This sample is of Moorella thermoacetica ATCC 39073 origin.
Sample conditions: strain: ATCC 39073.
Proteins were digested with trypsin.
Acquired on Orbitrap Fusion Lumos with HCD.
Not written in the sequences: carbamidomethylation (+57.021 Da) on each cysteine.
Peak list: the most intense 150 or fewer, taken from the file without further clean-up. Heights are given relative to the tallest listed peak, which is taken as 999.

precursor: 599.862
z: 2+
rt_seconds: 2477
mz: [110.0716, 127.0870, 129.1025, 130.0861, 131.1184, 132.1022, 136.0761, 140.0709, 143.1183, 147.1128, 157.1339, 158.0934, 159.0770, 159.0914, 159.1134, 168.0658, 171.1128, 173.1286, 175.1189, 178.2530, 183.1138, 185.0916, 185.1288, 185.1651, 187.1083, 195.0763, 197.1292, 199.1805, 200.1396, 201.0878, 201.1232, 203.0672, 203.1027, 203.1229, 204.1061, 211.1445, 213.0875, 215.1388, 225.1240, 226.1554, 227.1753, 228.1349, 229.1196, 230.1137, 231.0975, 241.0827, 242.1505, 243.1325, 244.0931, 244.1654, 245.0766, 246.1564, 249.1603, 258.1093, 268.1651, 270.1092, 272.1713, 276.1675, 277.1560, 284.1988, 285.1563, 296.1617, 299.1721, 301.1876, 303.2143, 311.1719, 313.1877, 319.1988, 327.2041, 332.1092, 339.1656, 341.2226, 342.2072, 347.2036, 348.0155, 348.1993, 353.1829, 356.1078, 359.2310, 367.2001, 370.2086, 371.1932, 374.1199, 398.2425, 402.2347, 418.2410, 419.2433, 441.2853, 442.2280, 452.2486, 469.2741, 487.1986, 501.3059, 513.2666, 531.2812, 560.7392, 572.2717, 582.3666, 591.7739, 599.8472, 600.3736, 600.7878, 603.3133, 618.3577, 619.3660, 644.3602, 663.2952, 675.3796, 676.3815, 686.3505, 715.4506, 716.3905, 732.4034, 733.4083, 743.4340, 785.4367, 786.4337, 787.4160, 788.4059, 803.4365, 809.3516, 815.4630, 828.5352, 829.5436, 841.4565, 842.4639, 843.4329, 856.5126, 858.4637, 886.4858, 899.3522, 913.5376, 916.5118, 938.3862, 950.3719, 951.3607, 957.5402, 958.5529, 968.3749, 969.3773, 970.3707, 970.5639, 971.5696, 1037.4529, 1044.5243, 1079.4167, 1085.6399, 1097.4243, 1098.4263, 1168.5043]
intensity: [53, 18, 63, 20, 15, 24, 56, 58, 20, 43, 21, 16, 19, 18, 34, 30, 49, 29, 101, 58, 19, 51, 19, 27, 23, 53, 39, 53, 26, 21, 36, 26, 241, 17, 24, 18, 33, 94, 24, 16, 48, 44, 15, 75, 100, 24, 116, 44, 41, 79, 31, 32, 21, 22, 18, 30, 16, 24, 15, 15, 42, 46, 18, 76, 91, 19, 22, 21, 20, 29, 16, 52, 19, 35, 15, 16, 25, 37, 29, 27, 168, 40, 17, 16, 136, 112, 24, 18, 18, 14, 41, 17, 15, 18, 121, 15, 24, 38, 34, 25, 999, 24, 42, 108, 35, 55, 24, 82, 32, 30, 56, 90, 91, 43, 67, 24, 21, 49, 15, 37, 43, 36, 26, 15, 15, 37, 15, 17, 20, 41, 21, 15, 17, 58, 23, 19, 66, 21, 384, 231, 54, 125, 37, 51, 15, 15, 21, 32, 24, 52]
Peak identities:
175.1189,y1 +R
303.2143,y2 +K
418.2410,y3 +D
715.4506,y6 +AII
828.5352,y7 +I
1085.6399,y10 +GAE
171.1128,b2 +IG
242.1505,b3 +A
371.1932,b4 +E
158.0934,y1-NH3
353.1829,b4-H2O
143.1183,a2
419.2433,y3 isotope
829.5436,y7 isotope
Match: IGAEIAIIDKR, probability 90%
PTMs: none
Elemental formula: C53H95N15O16
Intensity explained: 10%
Bond coverage: 8 of 10
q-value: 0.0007
Neutral mass: 1197.709 Da
Residues whose order the peaks leave open: A6-I8
Probable co-eluting peptide: TQGGIVLPDTAK, charge 2, m/z 600.34; its peaks: y1 147.1128, b2 230.1137, y3 319.1988, y5 531.2812, y6 644.3602, y7 743.4340, y8 856.5126, y9 913.5376, y10 970.5639